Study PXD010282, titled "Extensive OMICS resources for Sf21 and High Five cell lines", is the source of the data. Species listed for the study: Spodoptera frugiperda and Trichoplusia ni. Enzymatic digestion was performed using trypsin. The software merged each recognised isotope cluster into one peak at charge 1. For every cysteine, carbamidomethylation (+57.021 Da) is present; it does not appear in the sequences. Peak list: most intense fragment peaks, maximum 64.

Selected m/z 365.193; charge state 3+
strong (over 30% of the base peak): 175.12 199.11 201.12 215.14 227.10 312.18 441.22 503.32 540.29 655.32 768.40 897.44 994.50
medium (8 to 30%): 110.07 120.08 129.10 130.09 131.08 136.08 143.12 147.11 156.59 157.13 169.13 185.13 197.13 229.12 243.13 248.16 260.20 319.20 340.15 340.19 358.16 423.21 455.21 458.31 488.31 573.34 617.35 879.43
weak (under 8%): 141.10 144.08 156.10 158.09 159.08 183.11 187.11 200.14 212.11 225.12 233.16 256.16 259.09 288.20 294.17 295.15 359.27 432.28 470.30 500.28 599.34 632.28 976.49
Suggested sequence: VPEIDVEHR
Estimated confidence: firm
Mods: none
Chemical formula: C47H76N14O16
Monoisotopic mass: 1092.5564 Da
Intensity explained: 69%
Backbone bonds with an ion: 8 of 8
Order taken from the database: none
Fragment ions:
immonium H: 110.07
y(2)^2+: 156.59
y(1)-17: 158.09
a(2): 169.13
y(1): 175.12
b(2): 197.13
internal PE-28: 199.11
internal ID-28: 201.12
y(3)-18^2+: 212.11
internal EI-28: 215.14
internal EI-18: 225.12
internal PE: 227.10
internal ID: 229.12
internal EI: 243.13
y(2)-18: 294.17
y(2)-17: 295.15
y(2): 312.18
internal EID-18: 340.15
internal PEI: 340.19
internal EID: 358.16
y(3)-18: 423.21
y(3): 441.22
internal PEID: 455.21
y(4): 540.29
y(5): 655.32
y(6): 768.40
y(7)-18: 879.43
y(7): 897.44
y(8)-18: 976.49
y(8): 994.50